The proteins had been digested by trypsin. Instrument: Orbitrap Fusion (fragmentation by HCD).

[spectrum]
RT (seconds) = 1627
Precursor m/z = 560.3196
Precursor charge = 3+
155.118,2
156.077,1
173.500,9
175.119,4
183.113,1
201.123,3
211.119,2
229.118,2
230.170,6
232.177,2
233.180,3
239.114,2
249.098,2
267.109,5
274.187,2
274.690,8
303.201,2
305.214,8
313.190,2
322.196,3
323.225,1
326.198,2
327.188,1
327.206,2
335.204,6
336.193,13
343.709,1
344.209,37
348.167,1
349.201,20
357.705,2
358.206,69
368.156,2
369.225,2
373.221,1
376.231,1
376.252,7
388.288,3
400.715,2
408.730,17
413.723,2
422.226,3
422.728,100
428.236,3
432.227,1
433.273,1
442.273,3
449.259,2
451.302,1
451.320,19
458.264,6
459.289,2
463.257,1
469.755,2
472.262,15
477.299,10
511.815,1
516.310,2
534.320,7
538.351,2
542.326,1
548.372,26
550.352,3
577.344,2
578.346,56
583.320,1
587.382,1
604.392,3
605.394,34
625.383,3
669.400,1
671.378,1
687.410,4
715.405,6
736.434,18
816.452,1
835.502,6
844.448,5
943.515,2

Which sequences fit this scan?
[+304.2071]-ATTHEVMGPK[+304.2071]
Reliability: secure
Other possibilities: none

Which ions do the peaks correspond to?
201.123 [internal EV-CO] | 211.119 [internal TH-CO] | 229.118 [internal EV] | 239.114 [internal TH] | 249.098 [internal HE-H2O] | 267.109 [internal HE] | 274.690 [y2^2] | 303.201 [y3^2] | 305.214 [cleaved tag] | 349.201 [b4-H2O^2] | 358.206 [b4^2] | 368.156 [internal THE] | 376.252 [b1] | 413.723 [b5-H2O^2] | 422.728 [b5^2] | 451.320 [y1] | 459.289 [b2-H2O] | 463.257 [b6-H2O^2] | 472.262 [b6^2] | 477.299 [b2] | 548.372 [y2] | 550.352 [a3] | 578.346 [b3] | 587.382 [y3-H2O] | 605.394 [y3] | 687.410 [a4] | 715.405 [b4] | 736.434 [y4] | 816.452 [a5] | 835.502 [y5] | 844.448 [b5] | 943.515 [b6]